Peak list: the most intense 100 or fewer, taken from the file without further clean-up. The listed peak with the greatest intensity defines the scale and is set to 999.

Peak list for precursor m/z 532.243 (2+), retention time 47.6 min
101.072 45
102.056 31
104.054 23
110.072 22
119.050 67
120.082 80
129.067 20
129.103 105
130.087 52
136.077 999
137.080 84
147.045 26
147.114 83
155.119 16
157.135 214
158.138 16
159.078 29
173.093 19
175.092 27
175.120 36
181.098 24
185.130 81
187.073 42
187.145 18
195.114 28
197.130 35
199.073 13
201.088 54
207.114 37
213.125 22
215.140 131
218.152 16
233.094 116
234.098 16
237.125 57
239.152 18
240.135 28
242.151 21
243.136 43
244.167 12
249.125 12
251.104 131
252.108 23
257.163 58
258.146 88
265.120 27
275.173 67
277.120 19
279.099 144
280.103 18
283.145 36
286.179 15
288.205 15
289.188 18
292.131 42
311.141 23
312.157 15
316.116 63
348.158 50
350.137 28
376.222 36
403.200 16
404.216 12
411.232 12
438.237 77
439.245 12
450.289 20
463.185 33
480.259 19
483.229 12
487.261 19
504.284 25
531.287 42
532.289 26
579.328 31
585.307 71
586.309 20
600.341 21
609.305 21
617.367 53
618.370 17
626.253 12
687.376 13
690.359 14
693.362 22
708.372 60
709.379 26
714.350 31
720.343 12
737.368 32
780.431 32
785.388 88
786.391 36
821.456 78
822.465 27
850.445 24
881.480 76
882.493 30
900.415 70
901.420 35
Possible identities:
1. YDAEFYQK	confident, 99%
Modifications: none; Elemental formula: C50H66N10O16; Monoisotopic mass: 1062.4658 Da; Share of listed intensity explained: 58%; From protein: Multiple drug resistance-associated protein-like transporter 1 (MLT1, Q5A762); Taxon: Candida albicans; Order taken from the database: none
Peak annotations:
147.114 → y1
275.173 → y2
438.237 → y3
585.307 → y4
714.350 → y5
785.388 → y6
900.415 → y7
279.099 → b2
350.137 → b3
626.253 → b5
129.103 → y1-H2O
130.087 → y1-NH3
257.163 → y2-H2O
258.146 → y2-NH3
251.104 → a2
159.078 → internal-DA-CO
173.093 → internal-AE-CO
187.073 → internal-DA
201.088 → internal-AE
249.125 → internal-EF-CO
277.120 → internal-EF
283.145 → internal-FY-CO
292.131 → internal-YQ
311.141 → internal-FY
316.116 → internal-DAE
348.158 → internal-AEF
463.185 → internal-DAEF
101.072 → imm. Q
102.056 → imm. E
120.082 → imm. F
136.077 → imm. Y
137.080 → imm. Y 13C
252.108 → a2 13C
280.103 → b2 13C
439.245 → y3 13C
586.309 → y4 13C
786.391 → y6 13C
901.420 → y7 13C

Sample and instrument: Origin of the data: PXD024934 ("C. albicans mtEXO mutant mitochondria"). The sample under study is from Candida albicans. The proteins were cleaved with trypsin. Precursors were fragmented using HCD; instrument: LTQ Orbitrap Elite.